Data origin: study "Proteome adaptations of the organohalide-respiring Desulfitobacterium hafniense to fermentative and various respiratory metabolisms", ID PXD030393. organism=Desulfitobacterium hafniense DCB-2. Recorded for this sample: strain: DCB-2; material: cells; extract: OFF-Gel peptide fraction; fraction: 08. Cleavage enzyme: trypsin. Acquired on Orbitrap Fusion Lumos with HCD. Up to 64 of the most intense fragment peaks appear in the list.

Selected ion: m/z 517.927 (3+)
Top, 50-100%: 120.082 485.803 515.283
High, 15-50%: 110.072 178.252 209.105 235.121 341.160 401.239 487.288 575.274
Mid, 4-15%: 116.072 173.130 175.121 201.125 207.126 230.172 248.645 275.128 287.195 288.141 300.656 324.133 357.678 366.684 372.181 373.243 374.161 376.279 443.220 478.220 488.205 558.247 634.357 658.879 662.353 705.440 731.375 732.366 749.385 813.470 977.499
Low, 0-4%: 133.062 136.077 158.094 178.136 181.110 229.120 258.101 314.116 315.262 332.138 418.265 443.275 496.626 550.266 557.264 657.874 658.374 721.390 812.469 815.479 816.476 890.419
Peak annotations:
  515.283 b3
  120.082 immonium F
  341.160 y3
  575.274 y5
  401.239 b2
  235.121 PH internal
  487.288 a3
  110.072 immonium H
  209.105 HA internal
  372.181 PHH internal
  230.172 tag ion
  749.385 b5
  634.357 a4
  662.353 b4
  275.128 HH internal
  731.375 b5-H2O
  478.220 y4
  287.195 b1
  173.130 SL-CO internal
  288.141 y5^2
  201.125 SL internal
  207.126 PH-CO internal
  558.247 y5-NH3
  324.133 y3-NH3
  977.499 b7
  443.220 PHHA internal
  373.243 a2
  721.390 a5
  181.110 HA-CO internal
  229.120 LD internal
  133.062 y1
  890.419 y8
Suggested sequence: [TMT6plex]-GNNFSLDPHHAN (prob. 99%)
Modifications: a TMT 6/10/11-plex tag on the N-terminus | Monoisotopic mass: 1550.7429 Da | Protein's organism: Desulfitobacterium hafniense | Peptide ends: one end was not made by the enzyme | Order taken from the database: L6-D7, H10-A11